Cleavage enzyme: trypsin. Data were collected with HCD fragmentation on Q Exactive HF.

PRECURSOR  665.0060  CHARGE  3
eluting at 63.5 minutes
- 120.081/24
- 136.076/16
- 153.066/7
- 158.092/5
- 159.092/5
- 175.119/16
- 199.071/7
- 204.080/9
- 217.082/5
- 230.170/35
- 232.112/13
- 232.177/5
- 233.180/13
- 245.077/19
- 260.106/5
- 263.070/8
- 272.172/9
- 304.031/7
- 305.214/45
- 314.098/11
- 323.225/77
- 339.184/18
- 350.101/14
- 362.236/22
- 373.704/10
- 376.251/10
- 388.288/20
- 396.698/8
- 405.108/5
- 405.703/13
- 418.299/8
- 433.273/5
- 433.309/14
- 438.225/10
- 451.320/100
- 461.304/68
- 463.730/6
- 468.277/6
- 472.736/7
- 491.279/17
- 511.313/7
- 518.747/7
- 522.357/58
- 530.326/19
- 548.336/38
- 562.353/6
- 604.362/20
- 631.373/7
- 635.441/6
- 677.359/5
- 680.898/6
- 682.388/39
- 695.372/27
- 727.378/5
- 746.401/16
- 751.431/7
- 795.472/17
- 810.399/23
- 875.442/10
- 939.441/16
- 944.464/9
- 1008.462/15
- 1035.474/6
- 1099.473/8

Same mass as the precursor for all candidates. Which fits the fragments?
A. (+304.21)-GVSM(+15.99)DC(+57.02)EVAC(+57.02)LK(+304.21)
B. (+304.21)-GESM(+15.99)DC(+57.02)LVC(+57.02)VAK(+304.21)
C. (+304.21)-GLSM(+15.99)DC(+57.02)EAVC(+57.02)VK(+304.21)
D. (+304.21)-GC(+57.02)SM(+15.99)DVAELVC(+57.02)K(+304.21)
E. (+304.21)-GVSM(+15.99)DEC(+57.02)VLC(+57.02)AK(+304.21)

(+304.21)-GVSM(+15.99)DEC(+57.02)VLC(+57.02)AK(+304.21), listed as E. b and y ion matches: 8 for A, 4 for B, 3 for C, 2 for D and 11 for E.

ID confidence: almost certain
Ion assignments: 451.320 -> y1, 461.304 -> b2, 522.357 -> y2, 305.214 -> tag ion, 682.388 -> y3, 548.336 -> b3, 695.372 -> b4, 810.399 -> b5, 362.236 -> b1, 530.326 -> b3-H2O, 245.077 -> internal DE, 795.472 -> y4, 746.401 -> b5-CH4SO, 939.441 -> b6, 350.101 -> internal SM(+15.99)D, 433.309 -> a2, 232.112 -> internal C(+57.02)V-CO, 875.442 -> b6-CH4SO, 1099.473 -> b7, 263.070 -> internal M(+15.99)D, 631.373 -> b4-CH4SO, 1035.474 -> b7-CH4SO, 677.359 -> b4-H2O, 217.082 -> internal DE-CO, 405.108 -> internal DEC(+57.02), 260.106 -> internal C(+57.02)V